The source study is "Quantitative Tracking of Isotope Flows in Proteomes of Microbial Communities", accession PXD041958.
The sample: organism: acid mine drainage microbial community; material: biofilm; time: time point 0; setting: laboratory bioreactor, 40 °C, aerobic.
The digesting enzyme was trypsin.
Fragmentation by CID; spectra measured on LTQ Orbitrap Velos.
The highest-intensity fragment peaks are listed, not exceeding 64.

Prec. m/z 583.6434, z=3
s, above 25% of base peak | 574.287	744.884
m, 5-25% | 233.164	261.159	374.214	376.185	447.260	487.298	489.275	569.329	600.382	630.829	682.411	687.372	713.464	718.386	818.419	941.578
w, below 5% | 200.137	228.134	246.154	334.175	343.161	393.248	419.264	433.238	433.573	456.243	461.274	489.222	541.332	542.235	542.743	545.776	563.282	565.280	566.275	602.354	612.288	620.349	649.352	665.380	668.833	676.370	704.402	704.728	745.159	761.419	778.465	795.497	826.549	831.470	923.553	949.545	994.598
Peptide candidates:
* IFDLIGLSEEEATRR, 90%
Molecular formula: C76H125N21O26
Precursor mass error: -1.2 ppm
Share of listed intensity explained: 59%
Cleavages seen: 6 of 14
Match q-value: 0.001
Neutral mass: 1747.908 Da
Ions assigned:
a2 233.164
b2 261.159
b3 376.185
y9^2 545.776
y10-H2O^2 565.280
y10^2 574.287
b5 602.354
y11^2 630.829
y12^2 687.372
y13^2 744.884
y14^2 818.419